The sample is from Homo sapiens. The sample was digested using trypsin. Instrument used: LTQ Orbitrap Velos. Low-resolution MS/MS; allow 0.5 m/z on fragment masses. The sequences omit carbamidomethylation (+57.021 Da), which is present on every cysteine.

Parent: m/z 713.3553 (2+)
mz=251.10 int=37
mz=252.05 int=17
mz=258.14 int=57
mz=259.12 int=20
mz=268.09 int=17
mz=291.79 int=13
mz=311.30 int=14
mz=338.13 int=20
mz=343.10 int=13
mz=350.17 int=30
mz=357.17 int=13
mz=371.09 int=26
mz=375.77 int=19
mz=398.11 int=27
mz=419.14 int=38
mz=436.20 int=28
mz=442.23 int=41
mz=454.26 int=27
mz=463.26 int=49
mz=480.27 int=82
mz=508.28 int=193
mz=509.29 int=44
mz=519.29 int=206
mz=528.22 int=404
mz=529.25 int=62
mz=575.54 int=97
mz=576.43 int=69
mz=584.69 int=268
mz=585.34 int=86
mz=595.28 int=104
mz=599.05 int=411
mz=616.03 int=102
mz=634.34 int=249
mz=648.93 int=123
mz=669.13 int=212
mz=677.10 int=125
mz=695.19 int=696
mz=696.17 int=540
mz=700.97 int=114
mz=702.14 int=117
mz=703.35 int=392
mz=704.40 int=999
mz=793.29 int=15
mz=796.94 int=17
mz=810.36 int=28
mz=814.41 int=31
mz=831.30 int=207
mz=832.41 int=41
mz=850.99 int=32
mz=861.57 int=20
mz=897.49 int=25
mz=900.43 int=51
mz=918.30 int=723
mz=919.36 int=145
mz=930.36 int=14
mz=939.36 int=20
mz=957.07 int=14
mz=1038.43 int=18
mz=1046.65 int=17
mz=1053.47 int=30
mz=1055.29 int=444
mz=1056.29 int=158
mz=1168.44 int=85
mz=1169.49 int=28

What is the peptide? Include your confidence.
SAVLHSQSSSSSSR[+6.0201] (prob. 99%)

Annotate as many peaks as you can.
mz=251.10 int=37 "y2-NH3"
mz=252.05 int=17 "?"
mz=258.14 int=57 "b3"
mz=259.12 int=20 "?"
mz=268.09 int=17 "y2"
mz=291.79 int=13 "?"
mz=311.30 int=14 "?"
mz=338.13 int=20 "?"
mz=343.10 int=13 "?"
mz=350.17 int=30 "?"
mz=357.17 int=13 "?"
mz=371.09 int=26 "b4"
mz=375.77 int=19 "?"
mz=398.11 int=27 "?"
mz=419.14 int=38 "?"
mz=436.20 int=28 "?"
mz=442.23 int=41 "y4"
mz=454.26 int=27 "?"
mz=463.26 int=49 "?"
mz=480.27 int=82 "a5"
mz=508.28 int=193 "b5"
mz=509.29 int=44 "b5 isotope"
mz=519.29 int=206 "y10-H2O++"
mz=528.22 int=404 "y10++"
mz=529.25 int=62 "?"
mz=575.54 int=97 "?"
mz=576.43 int=69 "?"
mz=584.69 int=268 "y11++"
mz=585.34 int=86 "?"
mz=595.28 int=104 "b6"
mz=599.05 int=411 "?"
mz=616.03 int=102 "y6"
mz=634.34 int=249 "y12++"
mz=648.93 int=123 "?"
mz=669.13 int=212 "?"
mz=677.10 int=125 "?"
mz=695.19 int=696 "?"
mz=696.17 int=540 "?"
mz=700.97 int=114 "?"
mz=702.14 int=117 "?"
mz=703.35 int=392 "y7"
mz=704.40 int=999 "precursor-H2O++"
mz=793.29 int=15 "?"
mz=796.94 int=17 "?"
mz=810.36 int=28 "b8"
mz=814.41 int=31 "y8-NH3"
mz=831.30 int=207 "y8"
mz=832.41 int=41 "y8 isotope"
mz=850.99 int=32 "?"
mz=861.57 int=20 "?"
mz=897.49 int=25 "b9"
mz=900.43 int=51 "y9-H2O"
mz=918.30 int=723 "y9"
mz=919.36 int=145 "y9 isotope"
mz=930.36 int=14 "?"
mz=939.36 int=20 "?"
mz=957.07 int=14 "?"
mz=1038.43 int=18 "?"
mz=1046.65 int=17 "?"
mz=1053.47 int=30 "b11-H2O"
mz=1055.29 int=444 "y10"
mz=1056.29 int=158 "y10 isotope"
mz=1168.44 int=85 "y11"
mz=1169.49 int=28 "y11 isotope"

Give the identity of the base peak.
It is precursor-H2O++ at m/z 704.40: the whole peptide after loss of water.

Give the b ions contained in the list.
b3, b4, b5, b6, b8 and b9.